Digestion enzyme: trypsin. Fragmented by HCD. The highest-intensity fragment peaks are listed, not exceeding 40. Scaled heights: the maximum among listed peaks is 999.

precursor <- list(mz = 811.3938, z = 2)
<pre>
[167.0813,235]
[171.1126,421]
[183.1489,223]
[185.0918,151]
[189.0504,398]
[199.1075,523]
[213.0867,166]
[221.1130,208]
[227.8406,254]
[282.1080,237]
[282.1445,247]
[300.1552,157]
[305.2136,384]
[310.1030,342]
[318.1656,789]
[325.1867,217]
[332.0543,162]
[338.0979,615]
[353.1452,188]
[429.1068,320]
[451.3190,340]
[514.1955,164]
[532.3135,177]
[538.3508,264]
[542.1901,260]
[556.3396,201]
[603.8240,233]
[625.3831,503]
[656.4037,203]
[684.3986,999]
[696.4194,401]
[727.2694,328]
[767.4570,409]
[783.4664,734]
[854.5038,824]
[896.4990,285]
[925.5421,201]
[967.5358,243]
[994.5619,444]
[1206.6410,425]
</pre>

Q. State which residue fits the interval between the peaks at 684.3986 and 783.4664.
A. Gap of 99.0678 observed, consistent with residue mass 99.0684 for valine (V).

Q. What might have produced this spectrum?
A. [TMTpro]-PPGQVAAS[Phospho]PDPTT (prob. 99%)

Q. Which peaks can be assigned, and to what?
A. 684.3986 [b4], 854.5038 [b6], 318.1656 [y3], 783.4664 [b5], 994.5619 [b8-H3PO4], 1206.6410 [b10-H3PO4], 305.2136 [intact tag], 221.1130 [y2], 656.4037 [a4], 925.5421 [b7], 556.3396 [b3], 300.1552 [y3-H2O]

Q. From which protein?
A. 5-hydroxymethyl-dUMP N-hydrolase (DNPH1, O43598), residues 162 to 174.